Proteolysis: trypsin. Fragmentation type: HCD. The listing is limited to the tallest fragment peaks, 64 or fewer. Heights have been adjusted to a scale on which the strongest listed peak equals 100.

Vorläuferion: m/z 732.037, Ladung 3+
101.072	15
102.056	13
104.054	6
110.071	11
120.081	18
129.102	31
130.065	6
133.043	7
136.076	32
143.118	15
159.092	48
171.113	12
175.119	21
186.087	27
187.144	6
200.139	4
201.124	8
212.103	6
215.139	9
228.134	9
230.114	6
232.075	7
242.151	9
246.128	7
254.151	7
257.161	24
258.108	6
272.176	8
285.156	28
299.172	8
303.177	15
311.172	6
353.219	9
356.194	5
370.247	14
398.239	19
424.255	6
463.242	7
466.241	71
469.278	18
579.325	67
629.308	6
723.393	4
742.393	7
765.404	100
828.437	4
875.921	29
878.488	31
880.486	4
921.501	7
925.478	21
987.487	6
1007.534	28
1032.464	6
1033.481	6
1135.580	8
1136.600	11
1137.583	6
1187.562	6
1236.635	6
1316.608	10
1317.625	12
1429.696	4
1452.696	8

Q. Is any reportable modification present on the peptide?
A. Yes: carbamidomethylation on C7.

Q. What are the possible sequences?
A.
1. GGAVLAC[Carbamidomethyl]LDTTQELWIYQR [99%]

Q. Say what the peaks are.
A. 765.404 y5, 466.241 y3, 579.325 y4, 159.092 W immonium, 136.076 Y immonium, 878.488 y6, 1007.534 y7, 285.156 b4, 186.087 b3, 257.161 a4, 175.119 y1, 398.239 b5, 469.278 b6, 101.072 Q immonium, 143.118 internal AV-CO, 303.177 y2, 370.247 a5, 102.056 E immonium, 171.113 internal AV, 1316.608 b13, 228.134 internal GAV, 1135.580 y8, 1452.696 y11, 133.043 C(cam) immonium, 742.393 b8, 232.075 internal AC[Carbamidomethyl], 629.308 b7, 258.108 internal QE, 212.103 internal TQ-H2O, 230.114 internal TQ, 1236.635 y9, 1187.562 b12, 1429.696 b14

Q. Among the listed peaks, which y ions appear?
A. y1, y2, y3, y4, y5, y6, y7, y8, y9 and y11.

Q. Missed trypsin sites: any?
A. It has none.

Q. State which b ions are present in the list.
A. b3, b4, b5, b6, b7, b8, b12, b13 and b14.